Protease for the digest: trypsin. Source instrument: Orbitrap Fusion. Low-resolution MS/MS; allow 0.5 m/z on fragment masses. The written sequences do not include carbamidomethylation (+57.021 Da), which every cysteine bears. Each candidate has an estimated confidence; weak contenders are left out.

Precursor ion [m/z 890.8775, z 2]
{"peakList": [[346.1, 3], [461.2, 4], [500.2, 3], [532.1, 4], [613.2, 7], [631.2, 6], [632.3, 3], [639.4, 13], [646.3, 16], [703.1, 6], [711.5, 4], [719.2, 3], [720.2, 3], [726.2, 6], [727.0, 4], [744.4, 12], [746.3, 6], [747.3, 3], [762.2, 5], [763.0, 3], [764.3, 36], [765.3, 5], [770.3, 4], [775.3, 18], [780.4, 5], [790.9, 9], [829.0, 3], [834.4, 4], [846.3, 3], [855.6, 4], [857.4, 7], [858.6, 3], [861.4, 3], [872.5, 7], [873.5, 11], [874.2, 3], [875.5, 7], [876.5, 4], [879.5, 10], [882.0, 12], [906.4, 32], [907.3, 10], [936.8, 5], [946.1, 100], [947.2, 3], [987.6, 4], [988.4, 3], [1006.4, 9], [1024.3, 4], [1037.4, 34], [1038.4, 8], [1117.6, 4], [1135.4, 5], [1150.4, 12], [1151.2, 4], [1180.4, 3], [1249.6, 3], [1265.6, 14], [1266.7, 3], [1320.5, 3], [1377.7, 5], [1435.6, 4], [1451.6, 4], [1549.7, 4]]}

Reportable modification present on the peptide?
No.

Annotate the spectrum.
y(3) 346.1, y(4) 461.2, y(5) 532.1, y(6) 646.3, y(7) 775.3, y(8) 906.4, y(9) 1037.4, y(10) 1150.4, y(11) 1265.6, y(13) 1451.6, y(14)^2+ 790.9, y(15)^2+ 834.4, b(6) 631.2, b(7) 744.4, b(8) 875.5, b(9) 1006.4, b(10) 1135.4, b(11) 1249.6, b(12) 1320.5, b(13) 1435.6, b(14) 1549.7, b(6)-H2O 613.2, b(8)-H2O 857.4, p-H2O^2+ 882.0, b(6) M+1 632.3, b(8)-H2O M+1 858.6, b(8) M+1 876.5, y(8) M+1 907.3, y(9) M+1 1038.4, y(11) M+1 1266.7

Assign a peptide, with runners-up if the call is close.
ISEGEDLMMENADNGR
ID confidence: secure, 99%

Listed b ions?
b6, b7, b8, b9, b10, b11, b12, b13 and b14.

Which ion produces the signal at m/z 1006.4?
The ion b(9) accounts for m/z 1006.4: the first 9 residues (ISEGEDLMM), charge 1+.